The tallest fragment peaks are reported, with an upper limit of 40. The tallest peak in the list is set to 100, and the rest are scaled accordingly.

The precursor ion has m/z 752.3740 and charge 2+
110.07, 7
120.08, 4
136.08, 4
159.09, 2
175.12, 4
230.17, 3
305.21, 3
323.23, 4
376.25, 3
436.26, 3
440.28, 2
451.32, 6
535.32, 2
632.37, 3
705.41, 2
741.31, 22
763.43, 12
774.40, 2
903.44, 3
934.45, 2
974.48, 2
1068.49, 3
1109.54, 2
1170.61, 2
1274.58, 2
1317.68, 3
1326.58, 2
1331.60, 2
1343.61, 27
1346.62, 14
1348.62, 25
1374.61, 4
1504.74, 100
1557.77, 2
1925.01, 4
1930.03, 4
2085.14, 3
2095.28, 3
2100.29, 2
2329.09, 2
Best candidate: (+304.21)-MVLDWC(+57.02)YGR (0.99)
Mods: a TMTpro tag on the N-terminus and carbamidomethylation on C6
Molecular formula: C61[13C]7H103N15[15N]2O17S2
Theoretical neutral mass: 1502.7335 Da
Share of listed intensity explained: 19%
Backbone bonds with an ion: 5 of 8
Protein's organism: Rattus norvegicus
Marked peaks:
m/z 136.08: imm(Y)
m/z 159.09: imm(W)
m/z 175.12: y_1
m/z 305.21: cleaved tag
m/z 436.26: b_1
m/z 535.32: b_2
m/z 741.31: y_5
m/z 763.43: b_4
m/z 1068.49: y_8
m/z 1109.54: b_6

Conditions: The sample was sourced from Rattus norvegicus. Recorded for this sample: material: hippocampus; time: young adult (8 weeks old at start); tmt mix: ethanol gavage and water gavage rats; fraction: 12. Protease: trypsin. Source instrument: Q Exactive HF.